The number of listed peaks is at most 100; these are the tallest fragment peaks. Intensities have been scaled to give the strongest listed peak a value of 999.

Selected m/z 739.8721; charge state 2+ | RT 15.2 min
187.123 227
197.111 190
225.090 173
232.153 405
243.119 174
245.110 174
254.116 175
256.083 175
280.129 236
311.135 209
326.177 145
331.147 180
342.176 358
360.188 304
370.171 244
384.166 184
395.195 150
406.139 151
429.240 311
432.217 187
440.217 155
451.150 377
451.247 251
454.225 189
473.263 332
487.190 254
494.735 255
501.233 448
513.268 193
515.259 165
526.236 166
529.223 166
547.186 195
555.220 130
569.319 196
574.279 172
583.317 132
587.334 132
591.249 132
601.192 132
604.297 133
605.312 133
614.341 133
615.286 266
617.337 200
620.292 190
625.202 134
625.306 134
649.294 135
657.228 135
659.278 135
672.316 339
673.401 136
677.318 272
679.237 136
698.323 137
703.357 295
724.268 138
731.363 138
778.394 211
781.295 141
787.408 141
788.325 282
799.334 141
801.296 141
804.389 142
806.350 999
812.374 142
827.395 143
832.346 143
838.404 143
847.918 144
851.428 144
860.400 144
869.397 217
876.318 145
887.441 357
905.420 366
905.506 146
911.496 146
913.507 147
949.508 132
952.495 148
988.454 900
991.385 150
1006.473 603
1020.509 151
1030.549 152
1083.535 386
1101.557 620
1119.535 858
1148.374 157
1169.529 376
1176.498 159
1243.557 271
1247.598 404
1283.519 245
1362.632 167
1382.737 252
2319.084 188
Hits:
* DSKTSSAEVTIQNV, almost certain, 99%
Modified residues: none; Molecular formula: C60H103N17O26; Monoisotopic mass: 1477.7260 Da; Backbone bonds with an ion: 7 of 13; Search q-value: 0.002; Source protein: Adhesion G protein-coupled receptor E5 (ADGRE5, P48960); Position in protein: 288-301; Organism: Homo sapiens; Order not shown by the fragments: D1-T4, S5-A7, N13-V14
Fragment ions: y3-H2O 342.176 | y3 360.188 | b4 432.217 | y4 473.263 | b10-H2O 2+ 494.735 | b5-H2O 501.233 | b12-H2O 2+ 615.286 | b7-H2O 659.278 | b13-H2O 2+ 672.316 | y6 673.401 | b7 677.318 | p-NH3 2+ 731.363 | b8-H2O 788.325 | b8 806.350 | b9-H2O 887.441 | b9 905.420 | b10-H2O 988.454 | b10 1006.473 | b11-H2O 1101.557 | b11 1119.535 | b12 1247.598

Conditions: Source organism: Homo sapiens. Experimental condition: run type: fraction series; strain: IHW09052; material: HLA-homozygous B lymphoblastoid cells; medium: RPMI with 15% fetal bovine serum and sodium pyruvate; extract: HLA-DQ-bound peptides (SPVL3 antibody affinity eluate); fraction: RP-HPLC fraction 18. Take into account that no protease digestion was applied to these peptides. Mass spectrometer used: TripleTOF 5600.